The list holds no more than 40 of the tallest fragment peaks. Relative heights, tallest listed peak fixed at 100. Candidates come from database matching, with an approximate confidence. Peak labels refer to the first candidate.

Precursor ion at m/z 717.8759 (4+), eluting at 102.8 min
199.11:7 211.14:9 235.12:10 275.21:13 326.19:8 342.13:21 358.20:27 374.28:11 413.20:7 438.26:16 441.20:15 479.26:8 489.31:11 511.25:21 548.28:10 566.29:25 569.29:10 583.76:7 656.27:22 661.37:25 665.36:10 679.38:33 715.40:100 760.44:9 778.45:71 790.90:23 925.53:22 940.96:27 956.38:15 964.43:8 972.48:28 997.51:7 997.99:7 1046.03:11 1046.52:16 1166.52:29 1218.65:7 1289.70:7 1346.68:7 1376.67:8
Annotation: 275.21 is y2 | 374.28 is y3 | 489.31 is y4 | 715.40 is y6 | 358.20 is y6^2 | 925.53 is y8 | 1346.68 is y11 | 790.90 is y13^2 | 940.96 is y16^2 | 997.51 is y17^2 | 1046.03 is y18^2 | 479.26 is b4 | 566.29 is b5 | 679.38 is b6 | 778.45 is b7 | 438.26 is b8^2 | 972.48 is b17^2 | 548.28 is b5-18 | 661.37 is b6-18 | 760.44 is b7-18 | 211.14 is int. PI | 235.12 is int. PH | 342.13 is int. PED | 441.20 is int. PEDV | 511.25 is int. PIGQD | 569.29 is int. PEDVK | 656.27 is int. PHEYE
Best hit: IDLHSIVPIGQDPHEYEPLPEDVKK (prob. 0.99)
Modifications: none | Molecular formula: C130H202N32O41 | Calculated monoisotopic mass: 2867.4705 Da | Backbone bonds with an ion: 13 of 24 | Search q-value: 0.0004 | Protein: Manganese ABC transporter substrate-binding lipoprotein PsaA (psaA, P0A4G2) | Residues: 54-78 | Protein's organism: Streptococcus pneumoniae | Precursor neutral mass: 2867.474 Da | Stretches of unproven order: I1-H4, G10-D12, P13-H14, E15-E17, P18-L19, P20-E21

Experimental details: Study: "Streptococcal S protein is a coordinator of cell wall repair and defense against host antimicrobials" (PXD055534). Sample source (organism): Streptococcus pneumoniae D39. The sample: strain: D39; material: cell lysate; medium: C+Y medium; time: exponential phase (OD600 0.2); extract: GFP-Trap pull-down. The peptides result from digestion with trypsin. Spectrometer: Orbitrap Exploris 480.